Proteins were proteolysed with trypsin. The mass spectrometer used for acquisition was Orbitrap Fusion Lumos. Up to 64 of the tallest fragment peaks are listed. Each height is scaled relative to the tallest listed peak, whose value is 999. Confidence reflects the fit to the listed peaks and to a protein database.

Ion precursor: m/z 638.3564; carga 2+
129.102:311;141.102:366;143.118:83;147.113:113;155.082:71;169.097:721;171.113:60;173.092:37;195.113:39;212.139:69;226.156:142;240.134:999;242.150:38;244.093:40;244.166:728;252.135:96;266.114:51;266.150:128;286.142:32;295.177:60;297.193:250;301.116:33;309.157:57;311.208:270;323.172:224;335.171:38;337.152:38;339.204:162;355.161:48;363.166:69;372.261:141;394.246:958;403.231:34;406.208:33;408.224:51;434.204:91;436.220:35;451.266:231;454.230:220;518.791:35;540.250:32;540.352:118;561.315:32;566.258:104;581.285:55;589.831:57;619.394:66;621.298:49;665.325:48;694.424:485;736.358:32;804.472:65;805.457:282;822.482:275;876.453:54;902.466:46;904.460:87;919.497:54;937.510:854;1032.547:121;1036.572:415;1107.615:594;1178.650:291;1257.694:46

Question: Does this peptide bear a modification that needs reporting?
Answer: No.

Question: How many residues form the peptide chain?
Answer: 13 residues long.

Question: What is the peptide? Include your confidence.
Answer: PAAVDQGPPAKPK (confidence 0.99)

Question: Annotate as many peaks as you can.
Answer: 129.102 y1-18; 141.102 a2; 143.118 int. AV-28; 147.113 y1; 155.082 int. GP; 169.097 b2; 171.113 int. AV; 195.113 int. PP; 212.139 a3; 226.156 y2-18; 240.134 b3; 242.150 int. AAV; 244.093 int. DQ; 244.166 y2; 252.135 int. GPP; 266.150 int. PPA; 286.142 int. AVD; 297.193 int. PAK; 301.116 int. DQG; 311.208 a4; 323.172 int. GPPA; 339.204 b4; 372.261 y3; 394.246 int. PPAK; 403.231 y8-17(2+); 436.220 b5-18; 454.230 b5; 518.791 y10(2+); 540.352 y5; 589.831 y12(2+); 621.298 b7-18; 694.424 y7; 736.358 b8; 805.457 y8-17; 822.482 y8; 876.453 a10; 904.460 b10; 919.497 y9-18; 937.510 y9; 1032.547 b11; 1036.572 y10; 1107.615 y11; 1178.650 y12

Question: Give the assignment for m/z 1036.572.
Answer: The peak at m/z 1036.572 comes from y10, that is, the last 10 residues (VDQGPPAKPK), charge 1+.

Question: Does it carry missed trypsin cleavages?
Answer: There are none.

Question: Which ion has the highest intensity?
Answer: mz=240.134; ion=b3; description=the first 3 residues (PAA), charge 1+